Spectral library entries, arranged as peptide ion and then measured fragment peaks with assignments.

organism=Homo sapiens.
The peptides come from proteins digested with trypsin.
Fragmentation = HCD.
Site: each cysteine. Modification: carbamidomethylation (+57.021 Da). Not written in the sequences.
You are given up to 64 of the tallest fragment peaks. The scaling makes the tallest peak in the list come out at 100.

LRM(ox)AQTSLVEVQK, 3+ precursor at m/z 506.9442
(129.101,15) y1-H2O
(130.085,8) y1-NH3
(147.112,10) y1
(158.091,5)
(171.075,8)
(173.127,13) int SL-CO
(175.117,26)
(183.111,6) int SL-H2O
(185.163,8) int LV-CO
(201.122,14) int SL
(209.116,7) b3++
(211.105,7) int VE-H2O
(213.158,6) int LV
(228.132,12) int VQ
(229.116,14) int VE
(229.129,12)
(230.636,13)
(233.163,13)
(239.150,6)
(240.132,10)
(244.634,6) b4++
(253.144,19)
(257.158,16) y2-H2O
(258.142,27) y2-NH3
(261.157,9)
(270.190,8) b2
(275.169,20) y2
(276.663,5)
(308.663,8) b5++
(318.674,6)
(328.183,8) int VEV
(342.198,6) int LVE
(350.181,6) b6-H2O++
(353.186,6)
(371.186,13)
(374.237,36) y3
(376.180,6)
(384.691,15)
(393.696,15) b7-H2O++
(417.224,9) b3
(418.725,5)
(424.263,5) b4-CH4SO
(427.236,6)
(427.728,6)
(441.291,5)
(441.727,6)
(460.265,9) a4
(485.268,20) y4-H2O
(488.259,16) b4
(489.274,20)
(495.268,5)
(503.282,47) y4
(505.290,14)
(552.321,20) b5-CH4SO
(602.346,100) y5
(616.317,26) b5
(715.428,43) y6
(722.382,7)
(769.358,7)
(786.385,14) b7-H2O
(802.460,22) y7
(804.391,10) b7
(903.507,12) y8
(917.478,7) b8
Estimated probability: 99%

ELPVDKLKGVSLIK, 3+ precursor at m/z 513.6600
(110.072,6)
(120.081,25)
(129.066,6)
(129.103,24) y1-H2O
(130.087,16) y1-NH3
(136.076,48)
(147.113,25) y1
(169.134,20)
(173.129,13)
(197.129,34)
(201.088,6)
(201.124,12)
(215.140,70) a2
(225.124,7) b2-H2O
(239.114,15)
(240.097,7)
(243.135,11) b2
(249.160,61)
(260.198,11) y2
(272.125,7)
(277.156,14)
(303.180,6)
(311.136,6)
(312.156,10) int PVD
(313.179,6)
(331.235,10)
(341.220,5)
(342.179,6)
(352.199,32)
(359.204,10)
(406.199,6)
(432.948,88) y12+++
(440.251,6) int PVDK
(460.265,6)
(493.343,8) y9++
(506.274,27)
(507.653,14) precursor-H2O+++
(519.324,12)
(531.314,23)
(540.259,6)
(550.857,23) y10++
(553.336,7) int PVDKL
(575.865,11)
(600.392,17) y11++
(616.408,17) y6
(619.358,17)
(625.350,8)
(635.331,7)
(642.347,12)
(648.918,100) y12++
(653.343,48)
(659.374,19)
(744.499,11) y7
(748.401,61)
(752.413,10)
(753.398,8)
(770.406,11)
(788.417,32)
(857.587,9) y8
(948.504,8)
(954.604,5)
(1037.642,6)
(1061.593,6)
(1100.708,6) y10
Estimated probability: 99%

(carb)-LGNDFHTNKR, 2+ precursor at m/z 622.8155
(86.097,51) imm(L/I)
(87.056,12) imm(N)
(101.071,9)
(101.108,5) imm(K)
(110.072,47) imm(H)
(112.087,7) imm(R-NH3)
(120.081,24) imm(F)
(129.066,6)
(129.103,100) a1
(130.086,7)
(147.113,9)
(157.097,25) b1
(171.113,11)
(172.072,7) int GN
(175.119,75) y1
(214.119,7) b2
(216.098,8) int TN
(226.119,5)
(230.077,9) int ND
(285.133,6) int FH
(285.157,6)
(287.098,18) int GND
(303.213,10) y2
(311.135,6) b3-NH3
(319.180,12) y5-H2O++
(328.185,23) y5++
(392.714,9) y6-H2O++
(400.185,17)
(401.720,25) y6++
(417.256,20) y3
(426.163,8) b4-NH3
(459.234,12) y7++
(494.294,6)
(498.736,5)
(501.277,6) y4-NH3
(507.248,6) y8-H2O++
(516.256,13) y8++
(518.305,62) y4
(527.247,6)
(531.287,5)
(535.760,9) b9++
(536.254,17) y9-NH3++
(544.766,39) y9++
(583.788,8)
(592.302,15)
(592.798,17)
(601.307,45)
(603.271,6)
(605.784,6)
(614.294,13) precursor-NH3++
(637.350,7) y5-H2O
(638.339,8) y5-NH3
(655.363,62) y5
(659.346,7)
(684.307,6)
(772.430,10)
(802.431,31) y6
(901.454,5)
(917.465,16) y7
(918.453,5)
(987.502,14)
(1031.488,6)
(1071.487,5)
(1088.523,13) y9
Estimated probability: 90%

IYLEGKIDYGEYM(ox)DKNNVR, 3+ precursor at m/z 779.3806
(101.071,5)
(102.055,6) imm(E)
(110.072,10)
(115.087,4)
(116.071,4)
(120.081,15)
(129.065,4)
(129.102,68)
(130.086,8)
(136.075,100) imm(Y)
(147.113,11)
(169.097,4)
(173.128,4)
(175.119,29) y1
(186.123,23) int GK
(201.123,5)
(215.139,8) int LE-CO
(243.133,10) int LE
(244.165,8)
(249.159,70) a2
(277.154,41) b2
(297.154,5) int EGK-H2O
(299.207,4) int GKI
(315.166,5) int EGK
(388.230,4) y3
(390.238,4) b3
(410.241,6)
(414.233,5) int GKID
(428.248,5) int LEGK
(496.252,6)
(502.273,13) y4
(589.287,4)
(600.378,5)
(630.368,24) y5
(656.352,4)
(660.303,5)
(670.810,6) y11-CH4SO++
(702.815,4) y11++
(728.323,6) y12-CH4SO++
(738.434,6)
(739.404,14)
(740.390,4)
(745.395,14) y6
(746.427,8)
(746.934,36)
(760.326,4) y12++
(763.362,4)
(784.867,5)
(787.401,4)
(828.433,13) y7-CH4SO
(848.915,4)
(858.431,4)
(877.430,9) y15-CH4SO++
(892.416,7)
(909.427,7) y15++
(933.441,5)
(941.944,4)
(991.491,8) y8-CH4SO
(998.479,5)
(1055.493,5) y8
(1177.563,12) y10-CH4SO
(1340.601,5)
(1405.618,4)
(1455.632,8)
Estimated probability: 99%